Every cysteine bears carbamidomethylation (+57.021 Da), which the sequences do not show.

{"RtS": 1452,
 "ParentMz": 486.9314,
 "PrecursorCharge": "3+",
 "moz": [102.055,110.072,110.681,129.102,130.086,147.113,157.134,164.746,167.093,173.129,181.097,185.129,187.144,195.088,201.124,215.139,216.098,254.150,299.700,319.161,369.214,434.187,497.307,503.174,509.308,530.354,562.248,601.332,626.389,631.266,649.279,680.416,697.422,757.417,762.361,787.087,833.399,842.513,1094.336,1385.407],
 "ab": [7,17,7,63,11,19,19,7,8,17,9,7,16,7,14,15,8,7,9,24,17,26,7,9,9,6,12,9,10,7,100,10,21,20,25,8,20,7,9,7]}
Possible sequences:
  VTKPTVAISQDGDK (very strong)
Theoretical neutral mass: 1457.7726 Da
Precursor mass error: -0.1 ppm
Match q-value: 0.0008
Protein: Cellular retinoic acid-binding protein 1 (fabp7a, A0A8P4KRT7)
Position in protein: 36-49
Observed mass: 1457.772 Da
Cleavage: one end was not made by the enzyme
Identified fragments: 129.102 (y1-H2O), 130.086 (y1-NH3), 147.113 (y1), 157.134 (internal-AI-CO), 173.129 (a2), 185.129 (internal-AI), 201.124 (b2), 216.098 (internal-SQ), 319.161 (y3), 369.214 (internal-PTVA), 434.187 (y4), 509.308 (b5-H2O), 562.248 (y5), 626.389 (b6), 631.266 (y6-H2O), 649.279 (y6), 697.422 (b7), 762.361 (y7), 833.399 (y8)

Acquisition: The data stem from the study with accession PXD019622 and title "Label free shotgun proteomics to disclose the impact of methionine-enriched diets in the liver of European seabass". Sample species: Dicentrarchus labrax. Conditions of this sample: material: liver; time: 85 days of feeding. The proteins had been digested by trypsin. Analysis was carried out on Q Exactive.